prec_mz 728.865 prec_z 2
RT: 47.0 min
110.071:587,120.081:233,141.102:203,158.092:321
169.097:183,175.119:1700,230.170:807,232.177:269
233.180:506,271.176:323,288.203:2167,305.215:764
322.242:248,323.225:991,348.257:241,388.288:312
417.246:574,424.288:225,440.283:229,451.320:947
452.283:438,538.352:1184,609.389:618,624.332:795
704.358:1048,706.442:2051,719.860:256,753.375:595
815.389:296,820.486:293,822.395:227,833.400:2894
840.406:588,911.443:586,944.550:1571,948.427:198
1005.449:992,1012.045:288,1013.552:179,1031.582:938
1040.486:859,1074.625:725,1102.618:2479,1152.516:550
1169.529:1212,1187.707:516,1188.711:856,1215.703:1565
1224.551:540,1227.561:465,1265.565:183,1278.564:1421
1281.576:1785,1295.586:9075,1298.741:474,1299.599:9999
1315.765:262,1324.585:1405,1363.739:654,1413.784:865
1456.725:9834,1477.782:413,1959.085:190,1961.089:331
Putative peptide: (tmtpro)-FGDESAEEIR
Confidence: near certain
Runners-up: none
Theoretical neutral mass: 1455.7166 Da; Bond coverage: 9 of 9; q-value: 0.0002; Protein match: Protein odr-4 homolog (Odr4, A0A8I6AVP7); Protein positions: 356-365; Neutral mass: 1455.715 Da
Interpreted peaks: 1456.725 parent, 833.400 y7, 288.203 y2, 175.119 y1, 1169.529 b8, 704.358 y6, 1005.449 y9, 1040.486 b7, 624.332 b3, 305.215 cleaved tag, 753.375 b4, 840.406 b5, 911.443 b6, 417.246 y3, 452.283 b1, 271.176 y2-NH3, 158.092 y1-NH3, 815.389 y7-H2O, 719.860 parent-H2O++, 120.081 imm. F, 822.395 b5-H2O, 424.288 a1, 948.427 y8
Probable co-eluting peptide: (tmtpro)-RPISADSAIM(ox)NPASK(tmtpro) (3+, m/z 728.08): 451.320 y1, 538.352 y2, 609.389 y3, 706.442 y4, 820.486 y5, 944.550 b6, 1031.582 b7, 1102.618 b8, 1215.703 b9

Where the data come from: Source organism: Rattus norvegicus. The sample: material: hippocampus; time: aged (70 weeks old at start); tmt mix: ethanol gavage and water gavage rats; fraction: 9. Protease used: trypsin. MS/MS acquired on Q Exactive HF.